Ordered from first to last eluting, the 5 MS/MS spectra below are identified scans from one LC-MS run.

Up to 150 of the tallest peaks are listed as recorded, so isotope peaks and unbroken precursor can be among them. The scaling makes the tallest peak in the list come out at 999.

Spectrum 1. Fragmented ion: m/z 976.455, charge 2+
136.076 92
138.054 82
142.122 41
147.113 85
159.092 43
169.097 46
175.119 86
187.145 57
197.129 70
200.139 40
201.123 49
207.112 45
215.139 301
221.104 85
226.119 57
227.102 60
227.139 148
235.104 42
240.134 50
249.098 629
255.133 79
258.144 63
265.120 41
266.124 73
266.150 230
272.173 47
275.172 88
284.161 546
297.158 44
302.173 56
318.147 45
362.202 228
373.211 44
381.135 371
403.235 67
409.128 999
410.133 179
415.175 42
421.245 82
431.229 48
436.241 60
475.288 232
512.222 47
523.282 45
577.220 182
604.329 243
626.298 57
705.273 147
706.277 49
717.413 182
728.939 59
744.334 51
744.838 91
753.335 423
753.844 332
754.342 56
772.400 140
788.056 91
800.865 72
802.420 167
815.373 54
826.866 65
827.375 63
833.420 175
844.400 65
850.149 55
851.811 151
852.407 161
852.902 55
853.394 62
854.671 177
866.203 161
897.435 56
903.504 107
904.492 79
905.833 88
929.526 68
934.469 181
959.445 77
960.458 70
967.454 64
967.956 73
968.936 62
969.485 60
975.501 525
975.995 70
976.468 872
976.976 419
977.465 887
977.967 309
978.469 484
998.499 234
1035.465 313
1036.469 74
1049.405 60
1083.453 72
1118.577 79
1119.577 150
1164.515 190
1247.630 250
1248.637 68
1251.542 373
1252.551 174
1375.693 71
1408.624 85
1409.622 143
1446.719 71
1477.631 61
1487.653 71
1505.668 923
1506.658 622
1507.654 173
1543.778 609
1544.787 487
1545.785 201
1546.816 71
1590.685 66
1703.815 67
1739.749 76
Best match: (-17.03)-QHC(+57.02)PAQESQWLELSGAK
Confidence in the match: firm, 99%
Close rivals: nothing close
Order not fixed by the main ion series: Q1-H2, S8-Q9, G15-A16
Fragment matches: 147.113 y1+, 275.172 y3+, 362.202 y4+, 475.288 y5+, 604.329 y6+, 717.413 y7+, 903.504 y8+, 1118.577 y10+, 1247.630 y11+, 1375.693 y12+, 1446.719 y13+, 1543.778 y14+, 772.400 y14++, 1703.815 y15+, 852.407 y15++, 249.098 b2+, 409.128 b3+, 577.220 b5+, 705.273 b6+, 1049.405 b9+, 1477.631 b12+, 1590.685 b13+, 200.139 y2-H2O+, 201.123 y2-NH3+, 258.144 y3-NH3+, 221.104 a2+, 381.135 a3+, 967.454 precursor-H2O++, 169.097 internal PA, 297.158 internal PAQ, 159.092 imm W, 410.133 b3+ isotope, 706.277 b6+ isotope, 852.902 y15++ isotope, 967.956 precursor-H2O++ isotope, 1248.637 y11+ isotope, 1544.787 y14+ isotope, 1545.785 y14+ 2nd isotope

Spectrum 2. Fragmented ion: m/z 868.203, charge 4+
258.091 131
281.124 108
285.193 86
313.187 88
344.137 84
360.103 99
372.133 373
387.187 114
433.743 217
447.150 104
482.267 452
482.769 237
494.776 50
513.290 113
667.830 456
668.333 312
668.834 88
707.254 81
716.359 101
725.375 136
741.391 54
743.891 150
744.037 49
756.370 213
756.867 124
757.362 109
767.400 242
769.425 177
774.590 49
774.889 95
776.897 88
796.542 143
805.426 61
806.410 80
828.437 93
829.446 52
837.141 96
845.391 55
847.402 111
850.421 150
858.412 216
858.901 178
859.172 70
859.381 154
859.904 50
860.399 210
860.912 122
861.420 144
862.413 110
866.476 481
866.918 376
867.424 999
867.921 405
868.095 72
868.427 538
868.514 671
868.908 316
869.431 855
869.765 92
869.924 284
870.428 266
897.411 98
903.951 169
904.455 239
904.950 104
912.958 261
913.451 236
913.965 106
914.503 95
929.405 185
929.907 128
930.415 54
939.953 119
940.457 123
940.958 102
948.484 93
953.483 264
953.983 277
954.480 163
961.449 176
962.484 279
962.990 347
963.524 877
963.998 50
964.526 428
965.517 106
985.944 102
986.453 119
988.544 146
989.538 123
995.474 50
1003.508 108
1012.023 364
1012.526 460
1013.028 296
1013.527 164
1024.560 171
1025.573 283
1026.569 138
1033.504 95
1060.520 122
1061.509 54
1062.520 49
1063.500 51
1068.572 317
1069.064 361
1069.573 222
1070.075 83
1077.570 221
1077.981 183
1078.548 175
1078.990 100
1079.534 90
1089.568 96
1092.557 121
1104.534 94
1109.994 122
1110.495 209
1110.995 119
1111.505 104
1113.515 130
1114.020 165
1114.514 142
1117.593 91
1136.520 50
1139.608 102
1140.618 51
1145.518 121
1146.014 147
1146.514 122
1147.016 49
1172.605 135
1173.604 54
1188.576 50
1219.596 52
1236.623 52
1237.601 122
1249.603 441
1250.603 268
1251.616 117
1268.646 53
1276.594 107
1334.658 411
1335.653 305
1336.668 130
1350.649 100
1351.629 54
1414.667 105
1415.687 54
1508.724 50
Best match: WPKETVKPVEVEEGESVVLPC(+57.02)NPPPSAEPLR
Confidence in the match: good, 90%
Close rivals: nothing close
Order not fixed by the main ion series: W1-V6, K7-S16, P25-R31
Fragment matches: 769.425 y7+, 866.476 y8+, 433.743 y8++, 963.524 y9+, 482.267 y9++, 1077.570 y10+, 1237.601 y11+, 1334.658 y12+, 667.830 y12++, 741.391 b6+, 912.958 b16++, 962.484 b17++, 1012.023 b18++, 1068.572 b19++, 1219.596 y11-H2O+, 767.400 b13-H2O++, 860.912 b15-NH3++, 903.951 b16-H2O++, 904.455 b16-NH3++, 953.483 b17-H2O++, 1003.508 b18-NH3++, 1188.576 b21-NH3++, 258.091 internal PC(+57.02), 372.133 internal PC(+57.02)N, 482.769 y9++ isotope, 668.333 y12++ isotope, 668.834 y12++ 2nd isotope, 861.420 b15-NH3++ isotope, 904.950 b16-NH3++ isotope, 953.983 b17-H2O++ isotope, 954.480 b17-H2O++ 2nd isotope, 962.990 b17++ isotope, 964.526 y9+ isotope, 1012.526 b18++ isotope, 1013.028 b18++ 2nd isotope, 1013.527 b18++ 3rd isotope, 1069.064 b19++ isotope, 1069.573 b19++ 2nd isotope, 1070.075 b19++ 3rd isotope, 1335.653 y12+ isotope, 1336.668 y12+ 2nd isotope

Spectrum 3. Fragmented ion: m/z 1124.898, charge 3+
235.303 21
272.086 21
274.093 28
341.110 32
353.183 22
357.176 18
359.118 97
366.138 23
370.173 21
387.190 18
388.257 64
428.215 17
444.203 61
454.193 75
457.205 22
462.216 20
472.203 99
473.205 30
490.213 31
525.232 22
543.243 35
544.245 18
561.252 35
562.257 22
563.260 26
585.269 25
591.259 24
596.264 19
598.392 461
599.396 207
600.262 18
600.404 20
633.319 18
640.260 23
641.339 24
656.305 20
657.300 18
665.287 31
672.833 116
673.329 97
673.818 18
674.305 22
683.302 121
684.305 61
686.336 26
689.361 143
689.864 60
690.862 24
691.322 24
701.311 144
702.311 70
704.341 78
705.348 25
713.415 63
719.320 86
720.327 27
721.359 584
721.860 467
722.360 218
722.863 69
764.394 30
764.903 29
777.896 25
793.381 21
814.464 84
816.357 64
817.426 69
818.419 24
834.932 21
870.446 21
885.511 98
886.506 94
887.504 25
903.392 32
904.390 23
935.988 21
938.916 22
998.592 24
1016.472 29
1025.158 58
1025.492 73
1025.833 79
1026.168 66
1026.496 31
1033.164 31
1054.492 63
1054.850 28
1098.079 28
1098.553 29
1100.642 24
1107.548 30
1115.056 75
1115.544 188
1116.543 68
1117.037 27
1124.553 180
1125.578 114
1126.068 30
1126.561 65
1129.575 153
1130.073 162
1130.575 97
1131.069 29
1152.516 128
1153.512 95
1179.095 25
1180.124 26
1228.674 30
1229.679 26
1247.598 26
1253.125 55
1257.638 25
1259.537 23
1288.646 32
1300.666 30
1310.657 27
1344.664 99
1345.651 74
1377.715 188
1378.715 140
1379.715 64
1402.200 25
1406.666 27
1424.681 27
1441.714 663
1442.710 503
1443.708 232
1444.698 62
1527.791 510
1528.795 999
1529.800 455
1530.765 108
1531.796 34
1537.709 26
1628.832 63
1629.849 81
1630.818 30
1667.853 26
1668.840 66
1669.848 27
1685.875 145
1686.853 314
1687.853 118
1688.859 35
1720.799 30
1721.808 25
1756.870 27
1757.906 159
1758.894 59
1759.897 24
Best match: VISPTGNEAM(+15.99)VPSVC(+57.02)FLIPPPNKDAIEM(+15.99)ASR
Confidence in the match: good, 90%
Close rivals: nothing close
Order not fixed by the main ion series: V1-S3, P4-M10, P12-F16, P21-D24, A25-R31
Fragment matches: 793.381 y7+, 1247.598 y11+, 1344.664 y12+, 672.833 y12++, 1441.714 y13+, 721.359 y13++, 777.896 y14++, 1667.853 y15+, 1129.575 y20++, 1179.095 y21++, 1025.158 y28+++, 1016.472 b10+, 1115.544 b11+, 462.216 y4-H2O+, 591.259 y5-H2O+, 704.341 y6-H2O+, 1377.715 y13-CH4SO+, 1424.681 y13-NH3+, 689.361 y13-CH4SO++, 370.173 internal PTGN, 673.329 y12++ isotope, 689.864 y13-CH4SO++ isotope, 705.348 y6-H2O+ isotope, 721.860 y13++ isotope, 722.360 y13++ 2nd isotope, 722.863 y13++ 3rd isotope, 1025.492 y28+++ isotope, 1025.833 y28+++ 2nd isotope, 1026.168 y28+++ 3rd isotope, 1116.543 b11+ isotope, 1130.073 y20++ isotope, 1130.575 y20++ 2nd isotope, 1131.069 y20++ 3rd isotope, 1378.715 y13-CH4SO+ isotope, 1379.715 y13-CH4SO+ 2nd isotope, 1442.710 y13+ isotope, 1443.708 y13+ 2nd isotope
Probable co-eluting peptide: DSSSLAGTPSDETLATDPLGLAK, charge 2, m/z 1123.56; its peaks: 388.257 y4+, 490.213 b5+, 561.252 b6+, 598.392 y6+, 713.415 y7+, 719.320 b8+, 814.464 y8+, 998.592 y10+, 1228.674 y12+, 1527.791 y15+, 1628.832 y16+

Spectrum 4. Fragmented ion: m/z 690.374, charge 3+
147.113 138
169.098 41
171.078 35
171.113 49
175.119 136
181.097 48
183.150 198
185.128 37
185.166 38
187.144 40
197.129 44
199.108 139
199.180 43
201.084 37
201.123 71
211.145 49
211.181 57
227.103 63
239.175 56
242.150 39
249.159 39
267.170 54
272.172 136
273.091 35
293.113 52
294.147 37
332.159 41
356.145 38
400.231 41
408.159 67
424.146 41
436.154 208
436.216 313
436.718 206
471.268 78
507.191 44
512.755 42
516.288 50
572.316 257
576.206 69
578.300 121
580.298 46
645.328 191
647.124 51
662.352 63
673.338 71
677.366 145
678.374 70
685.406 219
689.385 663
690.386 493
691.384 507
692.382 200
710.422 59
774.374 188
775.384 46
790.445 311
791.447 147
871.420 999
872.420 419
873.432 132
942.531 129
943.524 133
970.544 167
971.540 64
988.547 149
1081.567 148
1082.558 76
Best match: LPAYFVVPTPLPEENVQR
Confidence in the match: good, 90%
Close rivals: nothing close
Order not fixed by the main ion series: L1-P2, A3-V7, P8-T9, P10-L11, N15-Q17
Fragment matches: 175.119 y1+, 516.288 y4+, 645.328 y5+, 774.374 y6+, 871.420 y7+, 436.216 y7++, 1081.567 y9+, 211.145 b2+, 790.445 b7+, 988.547 b9+, 970.544 b9-H2O+, 183.150 a2+, 169.098 internal PA, 171.113 internal PT-CO, 181.097 internal PT-H2O, 197.129 internal VP, 199.108 internal PT, 227.103 internal PE, 332.159 internal PAY, 356.145 internal PEE, 578.300 internal PAYFV, 677.366 internal PAYFVV, 436.718 y7++ isotope, 678.374 internal PAYFVV isotope, 775.384 y6+ isotope, 791.447 b7+ isotope, 872.420 y7+ isotope, 971.540 b9-H2O+ isotope

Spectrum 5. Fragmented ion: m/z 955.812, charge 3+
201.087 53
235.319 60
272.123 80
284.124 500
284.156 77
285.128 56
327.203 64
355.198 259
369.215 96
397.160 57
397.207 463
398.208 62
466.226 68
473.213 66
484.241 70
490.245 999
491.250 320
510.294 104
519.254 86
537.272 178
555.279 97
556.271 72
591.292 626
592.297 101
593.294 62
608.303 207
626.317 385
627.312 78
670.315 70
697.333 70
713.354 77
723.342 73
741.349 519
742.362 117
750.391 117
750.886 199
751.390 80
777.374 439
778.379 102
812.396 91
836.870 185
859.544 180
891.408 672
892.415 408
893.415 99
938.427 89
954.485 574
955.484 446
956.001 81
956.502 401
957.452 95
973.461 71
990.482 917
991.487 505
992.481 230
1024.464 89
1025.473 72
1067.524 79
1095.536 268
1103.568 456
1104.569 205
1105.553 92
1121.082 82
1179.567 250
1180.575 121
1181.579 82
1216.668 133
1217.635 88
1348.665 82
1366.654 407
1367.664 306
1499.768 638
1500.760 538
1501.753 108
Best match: EAAPSVAPSGLSGGGGAPGELIVNWTPMSR
Confidence in the match: good, 90%
Close rivals: nothing close
Order not fixed by the main ion series: E1-A2, P4-V6, P8-S12, G13-A17, P18-E20, P27-R30
Fragment matches: 490.245 y4+, 591.292 y5+, 777.374 y6+, 891.408 y7+, 990.482 y8+, 1103.568 y9+, 1216.668 y10+, 1499.768 y13+, 750.391 y13++, 201.087 b2+, 272.123 b3+, 555.279 b6+, 626.317 b7+, 1067.524 b12+, 1366.654 b17+, 473.213 y4-NH3+, 973.461 y8-NH3+, 537.272 b6-H2O+, 608.303 b7-H2O+, 1348.665 b17-H2O+, 284.124 internal PGE, 327.203 internal IVN, 355.198 internal APSV, 397.207 internal PGEL, 510.294 internal PGELI, 285.128 internal PGE isotope, 398.208 internal PGEL isotope, 491.250 y4+ isotope, 592.297 y5+ isotope, 778.379 y6+ isotope, 892.415 y7+ isotope, 893.415 y7+ 2nd isotope, 991.487 y8+ isotope, 1104.569 y9+ isotope, 1367.664 b17+ isotope, 1500.760 y13+ isotope, 1501.753 y13+ 2nd isotope

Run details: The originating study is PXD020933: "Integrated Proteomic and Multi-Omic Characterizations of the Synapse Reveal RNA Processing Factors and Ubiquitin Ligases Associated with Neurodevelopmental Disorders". The study's record names Homo sapiens and Mus musculus. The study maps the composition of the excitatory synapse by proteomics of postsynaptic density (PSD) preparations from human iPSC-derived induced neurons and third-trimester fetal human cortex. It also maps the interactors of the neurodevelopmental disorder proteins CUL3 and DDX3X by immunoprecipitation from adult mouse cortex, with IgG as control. Experimental condition: strain: hiPSC-derived induced neurons; material: induced neurons; time: 3 weeks; extract: postsynaptic density fraction. Proteins were proteolysed with trypsin. Spectra were acquired by HCD fragmentation; the instrument was Q Exactive.